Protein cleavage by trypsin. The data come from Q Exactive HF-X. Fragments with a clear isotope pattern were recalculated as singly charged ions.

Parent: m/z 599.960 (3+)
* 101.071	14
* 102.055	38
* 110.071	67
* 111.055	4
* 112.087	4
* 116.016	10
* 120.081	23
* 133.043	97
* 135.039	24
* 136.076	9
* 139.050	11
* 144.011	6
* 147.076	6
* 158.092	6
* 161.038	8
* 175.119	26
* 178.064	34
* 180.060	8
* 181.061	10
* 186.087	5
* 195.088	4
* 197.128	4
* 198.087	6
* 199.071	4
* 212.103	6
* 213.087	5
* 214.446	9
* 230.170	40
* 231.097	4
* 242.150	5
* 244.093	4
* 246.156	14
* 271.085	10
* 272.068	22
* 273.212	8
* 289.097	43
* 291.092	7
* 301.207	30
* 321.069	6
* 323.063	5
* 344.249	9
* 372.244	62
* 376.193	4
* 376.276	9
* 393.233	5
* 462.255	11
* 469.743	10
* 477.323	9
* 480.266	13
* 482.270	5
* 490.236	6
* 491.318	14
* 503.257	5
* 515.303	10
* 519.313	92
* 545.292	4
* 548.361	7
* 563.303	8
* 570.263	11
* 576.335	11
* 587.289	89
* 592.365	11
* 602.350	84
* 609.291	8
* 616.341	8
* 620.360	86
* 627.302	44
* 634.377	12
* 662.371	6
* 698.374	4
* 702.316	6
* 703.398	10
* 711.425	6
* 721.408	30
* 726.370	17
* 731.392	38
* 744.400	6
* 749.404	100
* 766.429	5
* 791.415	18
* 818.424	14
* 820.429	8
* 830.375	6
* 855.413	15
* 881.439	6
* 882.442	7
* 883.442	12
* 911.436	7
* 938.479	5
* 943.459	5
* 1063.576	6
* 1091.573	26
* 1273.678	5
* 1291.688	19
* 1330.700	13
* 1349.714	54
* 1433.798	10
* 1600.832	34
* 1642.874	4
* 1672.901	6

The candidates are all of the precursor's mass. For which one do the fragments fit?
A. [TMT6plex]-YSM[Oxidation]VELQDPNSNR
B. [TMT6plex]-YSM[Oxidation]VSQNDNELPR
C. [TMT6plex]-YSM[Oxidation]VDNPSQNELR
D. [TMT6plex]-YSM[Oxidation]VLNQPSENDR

A, which is [TMT6plex]-YSM[Oxidation]VELQDPNSNR.

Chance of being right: 99%
Assignments: 101.071 imm Q | 102.055 imm E | 112.087 imm R-17 | 136.076 imm Y | 158.092 y1-17 | 175.119 y1 | 230.170 intact tag | 376.193 y3 | 393.233 b1 | 462.255 b2-18 | 480.266 b2 | 490.236 y4 | 563.303 b3-64 | 570.263 y5-17 | 587.289 y5 | 609.291 b3-18 | 627.302 b3 | 662.371 b4-64 | 698.374 a4 | 702.316 y6 | 726.370 b4 | 791.415 b5-64 | 830.375 y7 | 855.413 b5 | 943.459 y8